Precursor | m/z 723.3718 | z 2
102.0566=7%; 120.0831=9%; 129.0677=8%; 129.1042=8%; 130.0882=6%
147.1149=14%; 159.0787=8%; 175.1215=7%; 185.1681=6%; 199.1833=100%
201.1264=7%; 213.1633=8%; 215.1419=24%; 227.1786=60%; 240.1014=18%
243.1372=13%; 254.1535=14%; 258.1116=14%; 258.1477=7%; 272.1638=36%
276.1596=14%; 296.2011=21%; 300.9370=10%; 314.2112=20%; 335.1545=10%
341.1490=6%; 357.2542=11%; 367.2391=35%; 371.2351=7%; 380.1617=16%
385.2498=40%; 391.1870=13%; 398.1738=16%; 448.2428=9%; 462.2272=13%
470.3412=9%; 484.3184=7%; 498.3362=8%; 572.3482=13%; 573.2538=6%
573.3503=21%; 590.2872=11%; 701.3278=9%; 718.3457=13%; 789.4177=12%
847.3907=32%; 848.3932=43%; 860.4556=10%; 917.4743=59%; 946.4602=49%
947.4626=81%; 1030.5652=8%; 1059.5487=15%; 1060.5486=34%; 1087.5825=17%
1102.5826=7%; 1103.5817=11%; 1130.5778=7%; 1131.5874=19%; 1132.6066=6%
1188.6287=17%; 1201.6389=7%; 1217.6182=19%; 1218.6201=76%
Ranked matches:
  EQTGLGANNLLC[Carbamidomethyl]R | very strong, 99%
Calculated monoisotopic mass: 1444.7093 Da
Share of listed intensity explained: 17%
Backbone bonds with an ion: 9 of 12
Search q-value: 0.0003
Source protein: M20/M25/M40 family metallo-hydrolase (MX635_07135, A0AAW8RD56)
Residues: 48-60
Protein's organism: Carnobacterium divergens
Peak identities: 102.0566: a_1, 175.1215: y_1, 240.1014: b_2-H2O, 258.1116: b_2, 335.1545: y_2, 341.1490: b_3-H2O, 398.1738: b_4-H2O, 448.2428: y_3, 789.4177: y_6, 860.4556: y_7, 917.4743: y_8, 1030.5652: y_9, 1087.5825: y_10, 1188.6287: y_11
Probable co-eluting peptide: LLSAIVEQQADEK/2 at m/z 722.39, with 147.1149: y_1, 227.1786: b_2, 276.1596: y_2, 314.2112: b_3, 385.2498: b_4, 391.1870: y_3, 462.2272: y_4, 498.3362: b_5, 590.2872: y_5, 718.3457: y_6, 847.3907: y_7, 946.4602: y_8, 1059.5487: y_9, 1130.5778: y_10, 1217.6182: y_11

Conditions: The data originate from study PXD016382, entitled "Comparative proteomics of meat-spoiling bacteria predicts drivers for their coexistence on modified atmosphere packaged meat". Experimental condition: material: bacterial cells; medium: meat simulation medium; time: exponential growth phase. Digest: trypsin. Fragmentation by HCD; spectra measured on Q Exactive HF-X.